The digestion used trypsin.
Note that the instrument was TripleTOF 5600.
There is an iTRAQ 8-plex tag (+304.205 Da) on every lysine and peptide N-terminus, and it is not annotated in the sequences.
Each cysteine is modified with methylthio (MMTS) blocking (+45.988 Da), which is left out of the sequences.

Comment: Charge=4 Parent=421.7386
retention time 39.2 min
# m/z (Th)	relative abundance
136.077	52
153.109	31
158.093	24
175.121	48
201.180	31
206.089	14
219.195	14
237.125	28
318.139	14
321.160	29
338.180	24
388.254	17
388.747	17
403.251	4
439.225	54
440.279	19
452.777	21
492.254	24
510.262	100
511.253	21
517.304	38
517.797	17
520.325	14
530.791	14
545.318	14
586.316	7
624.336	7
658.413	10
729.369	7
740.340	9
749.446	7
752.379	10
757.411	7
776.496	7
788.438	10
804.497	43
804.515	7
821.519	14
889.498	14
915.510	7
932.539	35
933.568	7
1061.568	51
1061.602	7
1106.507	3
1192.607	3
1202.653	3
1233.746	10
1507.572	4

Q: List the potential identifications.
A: TRLEQEIATYR, high, 99%

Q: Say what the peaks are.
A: y4 = 510.26, y3 = 439.23, imm(Y) = 136.08, y1 = 175.12, b4 = 804.50, b5 = 932.54, y2-NH3 = 321.16, y4-H2O = 492.25, y1-NH3 = 158.09, y2 = 338.18, b3-NH3 = 658.41, y6 = 752.38, b5-NH3 = 915.51, b6 = 1061.60

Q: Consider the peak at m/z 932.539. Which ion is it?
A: At m/z 932.539 the ion is b5, which denotes the first 5 residues (TRLEQ), charge 1+.